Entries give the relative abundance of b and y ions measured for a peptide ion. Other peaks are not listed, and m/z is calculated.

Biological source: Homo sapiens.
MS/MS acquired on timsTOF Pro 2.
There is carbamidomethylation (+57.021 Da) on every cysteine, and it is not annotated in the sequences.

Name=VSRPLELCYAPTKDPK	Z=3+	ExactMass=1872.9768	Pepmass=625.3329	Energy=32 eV
mass, Abundance, assignment
244.166, 48.8, y2
343.209, 48.0, b3
359.193, 56.3, y3
460.248, 50.0, y8 2+
478.255, 51.2, b8 2+
487.287, 20.2, y4
553.346, 32.5, b5
559.787, 40.5, b9 2+
595.305, 31.7, b10 2+
682.388, 39.3, b6
685.388, 57.1, y6
756.425, 63.1, y7
766.395, 19.8, y13 2+
795.472, 33.3, b7
815.917, 100.0, b14 2+
919.488, 28.6, y8
955.503, 38.9, b8
1079.519, 36.9, y9
1118.566, 34.9, b9
1189.603, 19.8, b10
1192.603, 19.4, y10
1387.704, 9.9, b12
1515.799, 15.9, b13

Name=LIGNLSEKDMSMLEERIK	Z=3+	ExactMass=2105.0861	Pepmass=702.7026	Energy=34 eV
mass, Abundance, assignment
227.175, 44.4, b2
398.240, 26.6, b4
416.298, 29.0, y3
459.758, 18.7, y7 2+
503.273, 41.4, y8 2+
511.324, 17.2, b5
545.341, 24.2, y4
568.794, 51.4, y9 2+
598.356, 3.0, b6
626.307, 39.0, y10 2+
660.320, 14.2, b12 2+
674.383, 46.5, y5
690.355, 30.8, y11 2+
754.876, 30.2, y12 2+
781.384, 55.0, b14 2+
787.467, 10.0, y6
798.392, 26.0, y13 2+
854.934, 36.9, y14 2+
911.956, 27.2, y15 2+
918.508, 11.2, y7
923.956, 25.1, b16 2+
940.466, 100.0, y16 2+
970.520, 34.1, b9
980.498, 18.4, b17 2+
997.008, 34.7, y17 2+
1005.540, 40.2, y8
1101.561, 30.2, b10
1136.580, 28.4, y9
1188.593, 29.3, b11
1319.633, 13.3, b12
1379.702, 14.8, y11
1595.777, 16.6, y13

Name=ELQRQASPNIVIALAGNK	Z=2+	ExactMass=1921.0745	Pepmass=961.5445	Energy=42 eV
mass, Abundance, assignment
261.156, 100.0, y2
318.177, 72.1, y3
573.336, 36.9, y6
655.352, 32.0, b5
726.389, 76.2, b6
785.488, 31.2, y8
1024.517, 61.5, b9
1137.601, 71.3, b10
1196.700, 54.1, y12
1236.670, 40.2, b11
1533.875, 17.2, b14

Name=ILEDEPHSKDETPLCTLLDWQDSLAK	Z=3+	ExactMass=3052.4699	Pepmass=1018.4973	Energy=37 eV
mass, Abundance, assignment
418.266, 53.0, y4
600.288, 100.0, b5
661.352, 53.0, y6
847.431, 38.6, y7
962.458, 54.5, y8
989.975, 62.9, b17 2+
1046.517, 60.6, b18 2+
1049.526, 38.6, b9
1075.542, 74.2, y9
1104.031, 59.1, b19 2+
1188.626, 46.2, y10
1289.674, 59.1, y11
1394.643, 69.7, b12

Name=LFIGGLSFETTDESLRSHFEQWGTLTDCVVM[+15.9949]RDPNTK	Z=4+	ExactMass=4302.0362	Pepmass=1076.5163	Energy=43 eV
mass, Abundance, assignment
261.160, 98.1, b2
459.256, 49.5, y4
601.371, 100.0, b6
964.514, 69.1, b9
1235.587, 71.0, y10

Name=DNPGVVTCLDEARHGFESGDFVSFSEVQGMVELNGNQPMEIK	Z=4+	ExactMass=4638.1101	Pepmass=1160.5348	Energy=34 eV
mass, Abundance, assignment
389.239, 55.0, y3
572.295, 100.0, y10 2+
617.333, 73.3, y5
745.391, 60.8, y6
859.434, 55.0, y7
916.456, 18.3, y8